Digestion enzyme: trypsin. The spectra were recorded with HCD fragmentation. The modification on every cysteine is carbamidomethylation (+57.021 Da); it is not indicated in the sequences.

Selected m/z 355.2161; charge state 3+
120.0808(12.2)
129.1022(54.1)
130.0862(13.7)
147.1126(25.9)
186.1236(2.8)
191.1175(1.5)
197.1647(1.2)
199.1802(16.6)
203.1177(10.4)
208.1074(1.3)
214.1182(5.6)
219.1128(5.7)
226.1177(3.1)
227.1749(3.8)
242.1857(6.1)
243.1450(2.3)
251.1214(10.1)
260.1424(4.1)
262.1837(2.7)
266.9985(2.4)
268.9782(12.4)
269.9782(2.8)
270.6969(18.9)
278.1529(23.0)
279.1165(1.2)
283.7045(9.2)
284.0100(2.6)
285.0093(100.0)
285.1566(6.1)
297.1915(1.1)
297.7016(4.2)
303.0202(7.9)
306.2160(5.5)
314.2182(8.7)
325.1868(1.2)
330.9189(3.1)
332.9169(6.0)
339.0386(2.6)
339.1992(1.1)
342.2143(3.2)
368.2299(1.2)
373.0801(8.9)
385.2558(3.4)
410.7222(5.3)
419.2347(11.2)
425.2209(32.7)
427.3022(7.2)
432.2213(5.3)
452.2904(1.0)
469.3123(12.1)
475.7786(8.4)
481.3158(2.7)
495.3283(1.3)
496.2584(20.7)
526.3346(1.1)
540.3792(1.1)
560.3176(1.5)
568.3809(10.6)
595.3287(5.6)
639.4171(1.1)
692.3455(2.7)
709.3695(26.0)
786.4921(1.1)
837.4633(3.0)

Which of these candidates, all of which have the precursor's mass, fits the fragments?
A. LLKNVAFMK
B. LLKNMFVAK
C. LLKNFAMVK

A
Matched b and y ions: 14 for A, 8 for B and 8 for C.

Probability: 0.99
Identified fragments: immonium F 120.0808; y_1-H2O 129.1022; y_1-NH3 130.0862; y_1 147.1126; int NV-CO 186.1236; int AF-CO 191.1175; a_2 199.1802; int NV 214.1182; int AF 219.1128; b_2 227.1749; int LK 242.1857; int KN 243.1450; int FM-CO 251.1214; y_2-H2O 260.1424; y_2 278.1529; int FM 279.1165; int NVA 285.1566; int KNV 342.2143; y_7-NH3^2 410.7222; y_7^2 419.2347; y_3 425.2209; int NVAF 432.2213; b_4-NH3 452.2904; b_4 469.3123; y_8^2 475.7786; y_4 496.2584; b_5 568.3809; y_5 595.3287; b_6 639.4171; y_6-NH3 692.3455; y_6 709.3695; b_7 786.4921; y_7 837.4633